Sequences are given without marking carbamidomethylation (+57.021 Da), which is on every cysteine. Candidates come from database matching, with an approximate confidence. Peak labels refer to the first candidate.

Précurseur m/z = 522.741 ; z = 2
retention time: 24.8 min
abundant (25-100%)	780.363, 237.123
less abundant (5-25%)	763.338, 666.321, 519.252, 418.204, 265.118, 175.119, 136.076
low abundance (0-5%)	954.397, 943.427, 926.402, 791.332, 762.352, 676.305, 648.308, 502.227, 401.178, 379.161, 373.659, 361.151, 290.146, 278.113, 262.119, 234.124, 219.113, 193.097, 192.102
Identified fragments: Y immonium 136.076, y1 175.119, int(NF-CO) 234.124, a2 237.123, int(NF) 262.119, b2 265.118, int(YN) 278.113, y2 290.146, b3-H2O 361.151, b3 379.161, y3-NH3 401.178, y3 418.204, y4-NH3 502.227, y4 519.252, y5-H2O 648.308, y5 666.321, y6-H2O 762.352, y6-NH3 763.338, y6 780.363, y7-NH3 926.402, y7 943.427
Best match: TYNFTQDR
Conf.: 0.99
Runners-up: none in contention
Modified residues: none
Matched intensity: 95%
Backbone bonds with an ion: 7 of 7
Residues whose order the peaks leave open: none

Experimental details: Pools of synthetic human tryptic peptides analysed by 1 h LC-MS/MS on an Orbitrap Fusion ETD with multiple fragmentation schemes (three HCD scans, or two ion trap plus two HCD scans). Sample details: run type: standard. Fragmentation type: HCD. Sample: chemically synthesised peptides.